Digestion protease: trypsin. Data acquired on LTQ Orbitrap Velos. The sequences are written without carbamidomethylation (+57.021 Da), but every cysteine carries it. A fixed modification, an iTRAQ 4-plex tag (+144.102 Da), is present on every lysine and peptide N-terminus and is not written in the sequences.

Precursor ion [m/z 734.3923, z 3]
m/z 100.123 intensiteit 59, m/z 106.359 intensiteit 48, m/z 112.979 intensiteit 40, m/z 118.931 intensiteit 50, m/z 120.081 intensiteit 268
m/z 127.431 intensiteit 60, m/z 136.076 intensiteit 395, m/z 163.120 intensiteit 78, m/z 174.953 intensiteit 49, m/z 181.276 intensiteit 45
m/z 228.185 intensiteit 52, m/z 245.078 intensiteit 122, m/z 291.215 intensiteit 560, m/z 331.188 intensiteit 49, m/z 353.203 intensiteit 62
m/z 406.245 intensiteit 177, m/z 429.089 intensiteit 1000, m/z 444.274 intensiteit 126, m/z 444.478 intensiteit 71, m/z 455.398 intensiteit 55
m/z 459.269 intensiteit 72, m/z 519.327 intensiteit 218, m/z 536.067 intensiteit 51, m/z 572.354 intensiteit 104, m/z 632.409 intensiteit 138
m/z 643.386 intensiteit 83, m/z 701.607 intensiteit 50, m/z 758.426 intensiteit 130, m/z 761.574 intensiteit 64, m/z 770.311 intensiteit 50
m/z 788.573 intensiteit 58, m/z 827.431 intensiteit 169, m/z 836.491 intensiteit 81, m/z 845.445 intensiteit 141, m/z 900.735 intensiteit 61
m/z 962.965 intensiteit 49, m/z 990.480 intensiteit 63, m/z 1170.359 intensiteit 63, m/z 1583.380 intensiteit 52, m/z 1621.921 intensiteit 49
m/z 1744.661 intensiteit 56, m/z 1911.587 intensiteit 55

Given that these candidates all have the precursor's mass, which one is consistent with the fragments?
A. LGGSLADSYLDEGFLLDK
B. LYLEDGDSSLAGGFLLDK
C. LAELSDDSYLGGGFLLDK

The answer is A, LGGSLADSYLDEGFLLDK. b and y ions matched: 10 for A, 5 for B and 5 for C.

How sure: high
Identified fragments: y1 at 291.22 | Y immonium at 136.08 | F immonium at 120.08 | y3 at 519.33 | y2 at 406.25 | b8-H2O at 827.43 | b8 at 845.45 | y4 at 632.41 | b7 at 758.43 | int. DE at 245.08 | b5 at 572.35 | b6 at 643.39 | y6 at 836.49 | b4 at 459.27